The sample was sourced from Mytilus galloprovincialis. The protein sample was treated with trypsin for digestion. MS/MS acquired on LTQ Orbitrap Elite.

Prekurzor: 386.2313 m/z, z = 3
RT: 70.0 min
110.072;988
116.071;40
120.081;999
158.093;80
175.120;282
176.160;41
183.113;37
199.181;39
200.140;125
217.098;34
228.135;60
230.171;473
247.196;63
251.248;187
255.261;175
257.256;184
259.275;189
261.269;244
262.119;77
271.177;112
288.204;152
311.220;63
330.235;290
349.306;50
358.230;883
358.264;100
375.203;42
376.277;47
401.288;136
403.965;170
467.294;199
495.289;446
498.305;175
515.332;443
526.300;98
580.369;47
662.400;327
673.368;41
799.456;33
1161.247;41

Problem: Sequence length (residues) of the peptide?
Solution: A total of 7 residues.

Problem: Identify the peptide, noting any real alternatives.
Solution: [+229.1629]-QHFNLLR, secure, 99%

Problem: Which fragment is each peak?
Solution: 120.081 immonium F, 110.072 immonium H, 358.230 b1, 230.171 whole tag, 495.289 b2, 515.332 y4, 662.400 y5, 330.235 a1, 175.120 y1, 467.294 a2, 498.305 y4-NH3, 288.204 y2, 401.288 y3, 200.140 internal NL-CO, 271.177 y2-NH3, 158.093 y1-NH3, 262.119 internal FN, 228.135 internal NL, 375.203 internal FNL, 799.456 y6

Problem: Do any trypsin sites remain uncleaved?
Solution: No missed cleavages.